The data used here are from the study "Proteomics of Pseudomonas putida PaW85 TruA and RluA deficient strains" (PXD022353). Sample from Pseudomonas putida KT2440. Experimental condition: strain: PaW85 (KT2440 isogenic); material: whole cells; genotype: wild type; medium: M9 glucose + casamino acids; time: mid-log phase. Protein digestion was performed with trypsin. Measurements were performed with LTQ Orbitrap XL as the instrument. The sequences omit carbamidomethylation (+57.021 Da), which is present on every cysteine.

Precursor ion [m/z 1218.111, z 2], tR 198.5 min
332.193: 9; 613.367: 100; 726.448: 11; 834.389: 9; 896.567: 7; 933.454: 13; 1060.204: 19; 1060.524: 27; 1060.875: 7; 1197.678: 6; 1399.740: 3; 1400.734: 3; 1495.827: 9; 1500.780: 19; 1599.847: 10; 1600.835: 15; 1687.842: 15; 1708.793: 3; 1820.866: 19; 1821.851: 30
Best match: M(ox)KVDCSVVTSDWDGIIPALNAK
Confidence: very likely
PTMs: oxidation on M1; Calculated monoisotopic mass: 2434.1872 Da; Explained intensity: 50%; Cleavages seen: 8 of 21; Protein: Amino acid ABC transporter (BGP80_01755, A0A2S3W702); Taxon: Pseudomonas putida; Measured neutral mass: 2434.207 Da
Marked peaks: 613.37 [y6] | 1500.78 [y14] | 726.45 [y7] | 1599.85 [y15] | 332.19 [y3] | 896.57 [y9] | 1197.68 [y11] | 1400.73 [y13 13C] | 1399.74 [y13]